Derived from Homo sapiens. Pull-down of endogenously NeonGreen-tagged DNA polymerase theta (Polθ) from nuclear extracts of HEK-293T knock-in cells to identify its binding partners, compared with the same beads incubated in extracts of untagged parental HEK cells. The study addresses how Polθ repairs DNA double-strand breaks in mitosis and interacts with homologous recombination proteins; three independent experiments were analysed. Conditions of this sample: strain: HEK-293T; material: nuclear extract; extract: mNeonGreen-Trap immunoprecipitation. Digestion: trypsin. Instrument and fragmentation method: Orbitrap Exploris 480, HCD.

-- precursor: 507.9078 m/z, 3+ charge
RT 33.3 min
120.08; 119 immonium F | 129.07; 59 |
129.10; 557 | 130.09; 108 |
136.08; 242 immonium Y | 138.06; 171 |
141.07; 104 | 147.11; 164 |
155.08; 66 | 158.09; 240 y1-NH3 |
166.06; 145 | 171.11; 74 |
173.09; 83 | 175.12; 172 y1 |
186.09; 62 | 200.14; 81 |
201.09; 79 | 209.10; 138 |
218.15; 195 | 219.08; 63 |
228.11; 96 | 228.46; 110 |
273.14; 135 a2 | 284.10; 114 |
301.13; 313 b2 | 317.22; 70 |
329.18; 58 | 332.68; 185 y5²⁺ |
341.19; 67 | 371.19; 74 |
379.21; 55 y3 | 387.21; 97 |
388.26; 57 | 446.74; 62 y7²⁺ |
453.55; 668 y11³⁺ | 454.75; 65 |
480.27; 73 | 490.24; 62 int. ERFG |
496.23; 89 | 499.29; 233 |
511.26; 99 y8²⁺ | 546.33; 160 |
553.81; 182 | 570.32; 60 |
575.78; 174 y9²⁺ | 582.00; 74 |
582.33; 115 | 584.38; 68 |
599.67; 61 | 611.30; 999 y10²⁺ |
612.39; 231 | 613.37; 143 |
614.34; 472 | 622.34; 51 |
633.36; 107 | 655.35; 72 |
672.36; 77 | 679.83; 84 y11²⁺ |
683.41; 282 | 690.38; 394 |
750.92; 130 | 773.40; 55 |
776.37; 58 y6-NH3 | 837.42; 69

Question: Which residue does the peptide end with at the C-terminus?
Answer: Residue: arginine (R).

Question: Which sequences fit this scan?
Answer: YHAEEVEERFGR [99%]
Looks chimeric with: KAEIGIAM(+15.99)GSGTAVAK (3+, m/z 507.28): y1 147.11, b2 200.14, y2 218.15, y3 317.22, b3 329.18, b5 499.29, y6 546.33, b7 683.41, y8 690.38